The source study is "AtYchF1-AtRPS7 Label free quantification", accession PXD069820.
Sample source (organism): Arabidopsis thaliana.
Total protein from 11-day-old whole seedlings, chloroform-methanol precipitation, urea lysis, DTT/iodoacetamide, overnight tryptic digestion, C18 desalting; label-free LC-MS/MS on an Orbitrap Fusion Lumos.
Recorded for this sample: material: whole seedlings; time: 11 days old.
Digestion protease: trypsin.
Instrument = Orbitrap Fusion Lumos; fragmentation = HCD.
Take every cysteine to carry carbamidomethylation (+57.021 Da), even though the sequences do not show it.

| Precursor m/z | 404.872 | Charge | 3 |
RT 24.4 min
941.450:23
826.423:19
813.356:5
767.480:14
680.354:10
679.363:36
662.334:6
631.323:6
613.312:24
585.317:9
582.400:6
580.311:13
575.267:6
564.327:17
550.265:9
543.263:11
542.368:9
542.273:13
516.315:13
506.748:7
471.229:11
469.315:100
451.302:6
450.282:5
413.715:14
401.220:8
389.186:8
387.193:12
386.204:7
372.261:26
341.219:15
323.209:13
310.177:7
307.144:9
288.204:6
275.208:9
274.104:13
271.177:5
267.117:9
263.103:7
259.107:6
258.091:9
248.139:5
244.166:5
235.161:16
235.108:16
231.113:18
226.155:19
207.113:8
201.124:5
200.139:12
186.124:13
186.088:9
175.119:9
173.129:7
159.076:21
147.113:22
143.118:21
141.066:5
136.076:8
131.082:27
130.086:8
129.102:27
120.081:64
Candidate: ISADFDNFRK
Certainty: near certain, 99%
Modified residues: none | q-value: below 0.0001 | Precursor neutral mass: 1211.594 Da
Peak labels: {"120.08": "imm F", "129.10": "y1-H2O", "130.09": "y1-NH3", "147.11": "y1", "173.13": "a2", "201.12": "b2", "244.17": "a3", "274.10": "int. SAD", "387.19": "b4", "413.72": "y6^2", "450.28": "y3", "471.23": "y7^2", "506.75": "y8^2", "550.27": "y9^2", "564.33": "y4", "662.33": "y5-NH3", "826.42": "y6", "941.45": "y7"}
Looks chimeric with: QFGIGGALPPKK (3+), giving y2 275.21, y3 372.26, y4 469.32, y5 582.40, b7 631.32, y8 767.48